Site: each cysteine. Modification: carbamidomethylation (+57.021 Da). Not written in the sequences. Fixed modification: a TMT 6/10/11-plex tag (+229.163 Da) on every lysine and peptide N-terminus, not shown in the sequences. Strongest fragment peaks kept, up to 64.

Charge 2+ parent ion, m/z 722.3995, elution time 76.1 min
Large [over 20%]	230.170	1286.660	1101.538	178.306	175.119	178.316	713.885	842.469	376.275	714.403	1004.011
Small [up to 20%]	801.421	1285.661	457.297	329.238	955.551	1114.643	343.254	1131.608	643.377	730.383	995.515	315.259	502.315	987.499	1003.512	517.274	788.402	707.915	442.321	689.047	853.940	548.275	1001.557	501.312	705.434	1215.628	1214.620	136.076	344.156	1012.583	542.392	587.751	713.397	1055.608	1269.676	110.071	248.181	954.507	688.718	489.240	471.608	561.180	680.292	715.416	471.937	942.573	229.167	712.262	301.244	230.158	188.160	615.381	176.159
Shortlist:
* LNWAQLGAGER (prob. 0.99)
Mods: only the fixed ones
Formula: C61[13C]4H103N18[15N]O18
Intensity explained: 43%
Bonds covered: 8 of 10
Observed mass: 1442.784 Da
Residues whose order the peaks leave open: A8-E10
Matched peaks: [(230.170, "tag ion"), (1101.538, "y10+"), (175.119, "y1+"), (713.885, "parent-NH3++"), (842.469, "b5+"), (714.403, "b4+"), (801.421, "y8+"), (457.297, "b2+"), (955.551, "b6+"), (343.254, "b1+"), (643.377, "b3+"), (730.383, "y7+"), (315.259, "a1+"), (987.499, "y9+"), (344.156, "y3-NH3+"), (1012.583, "b7+"), (713.397, "parent-H2O++"), (1269.676, "b10+"), (489.240, "y5+"), (615.381, "a3+")]

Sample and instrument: The biological material was derived from Arabidopsis thaliana. Recorded for this sample: strain: Col-4; material: seedlings; genotype: wild type; medium: half-strength Murashige and Skoog, 1% sucrose, agar; fraction: 5. The proteins were cleaved with trypsin. Instrument and fragmentation method: Orbitrap Fusion Lumos, HCD.